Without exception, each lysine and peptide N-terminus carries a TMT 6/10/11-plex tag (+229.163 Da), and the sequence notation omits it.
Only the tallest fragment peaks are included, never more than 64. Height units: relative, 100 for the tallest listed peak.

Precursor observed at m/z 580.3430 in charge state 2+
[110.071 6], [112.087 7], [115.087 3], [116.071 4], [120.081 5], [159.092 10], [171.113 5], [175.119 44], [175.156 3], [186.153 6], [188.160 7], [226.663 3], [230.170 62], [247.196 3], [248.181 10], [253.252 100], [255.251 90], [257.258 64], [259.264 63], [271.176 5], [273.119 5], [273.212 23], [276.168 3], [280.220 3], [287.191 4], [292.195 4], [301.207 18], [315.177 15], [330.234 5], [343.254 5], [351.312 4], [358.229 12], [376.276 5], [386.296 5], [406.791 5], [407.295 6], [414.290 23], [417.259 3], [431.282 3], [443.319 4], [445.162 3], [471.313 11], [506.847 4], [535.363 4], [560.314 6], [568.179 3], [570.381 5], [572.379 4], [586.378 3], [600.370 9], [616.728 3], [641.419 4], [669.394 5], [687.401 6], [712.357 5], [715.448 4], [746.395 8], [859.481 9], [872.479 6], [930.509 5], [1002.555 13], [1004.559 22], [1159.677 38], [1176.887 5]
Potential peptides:
- AIWSQGIR [0.99]
Mods: only the fixed ones
Elemental formula: C50[13C]4H87N14[15N]O13
Calculated monoisotopic mass: 1158.6712 Da
Bond coverage: 6 of 7
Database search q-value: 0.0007
Measured neutral mass: 1158.671 Da
Residues whose order the peaks leave open: Q5-G6
Assignments: Imm-R-NH3 (112.087) | Imm-W (159.092) | y1 (175.119) | whole tag (230.170) | y2-NH3 (271.176) | internal SQG (273.119) | a1 (273.212) | b1 (301.207) | a2 (386.296) | b2 (414.290) | y5 (560.314) | a3 (572.379) | b3 (600.370) | b4-H2O (669.394) | b4 (687.401) | y6 (746.395) | y7 (859.481) | b6 (872.479) | p (1159.677)

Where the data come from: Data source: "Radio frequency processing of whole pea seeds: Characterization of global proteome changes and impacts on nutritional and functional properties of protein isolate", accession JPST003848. This sample is of Lathyrus oleraceus subsp. oleraceus origin. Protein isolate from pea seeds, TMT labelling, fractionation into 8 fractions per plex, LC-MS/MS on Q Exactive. Sample conditions: material: seed protein isolate. Proteins were digested with trypsin. Analysis was carried out on Q Exactive.